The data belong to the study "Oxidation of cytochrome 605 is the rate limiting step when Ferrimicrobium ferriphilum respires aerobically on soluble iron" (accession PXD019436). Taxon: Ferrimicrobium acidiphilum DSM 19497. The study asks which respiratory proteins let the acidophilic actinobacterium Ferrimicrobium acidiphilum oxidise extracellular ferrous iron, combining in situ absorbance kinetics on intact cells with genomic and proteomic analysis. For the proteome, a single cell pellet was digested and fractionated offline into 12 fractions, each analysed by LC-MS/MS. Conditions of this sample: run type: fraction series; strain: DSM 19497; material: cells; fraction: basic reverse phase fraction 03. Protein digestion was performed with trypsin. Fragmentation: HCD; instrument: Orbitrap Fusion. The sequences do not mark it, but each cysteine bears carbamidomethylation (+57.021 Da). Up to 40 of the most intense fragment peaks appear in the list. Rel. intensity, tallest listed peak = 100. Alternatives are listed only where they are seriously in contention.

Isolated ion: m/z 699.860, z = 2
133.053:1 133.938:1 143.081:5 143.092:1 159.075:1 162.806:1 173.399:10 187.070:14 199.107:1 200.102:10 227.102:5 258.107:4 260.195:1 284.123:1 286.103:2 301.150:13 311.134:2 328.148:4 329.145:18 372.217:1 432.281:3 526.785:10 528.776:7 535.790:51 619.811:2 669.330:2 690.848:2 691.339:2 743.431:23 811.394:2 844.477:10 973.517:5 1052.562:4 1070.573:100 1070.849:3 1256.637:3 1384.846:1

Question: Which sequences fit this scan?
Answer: AAGEPETPVDATLK - 99%

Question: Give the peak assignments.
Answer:
- y10, 1070.57
- y10 2+, 535.79
- y7, 743.43
- b4, 329.15
- int(GE), 187.07
- a4, 301.15
- y8, 844.48
- b3, 200.10
- y10-H2O 2+, 526.79
- int(EP), 227.10
- b2, 143.08
- y9, 973.52
- int(PET), 328.15
- int(AGE), 258.11
- y10-H2O, 1052.56
- y12, 1256.64
- y4, 432.28
- p-NH3 2+, 691.34
- p-H2O 2+, 690.85
- y12-H2O 2+, 619.81
- b4-H2O, 311.13
- int(TP), 199.11
- int(GEP), 284.12
- y2, 260.20
- y7 2+, 372.22
- int(GE-CO), 159.08

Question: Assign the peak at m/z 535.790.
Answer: It is y10 2+ at m/z 535.790: the last 10 residues (PETPVDATLK), charge 2+.

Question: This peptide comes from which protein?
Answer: Uncharacterized protein (FEAC_02540, A0A0D8FYU5), residues 217 to 230.

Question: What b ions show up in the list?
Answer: b2, b3 and b4.

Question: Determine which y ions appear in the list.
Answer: y2, y4, y7, y8, y9, y10 and y12.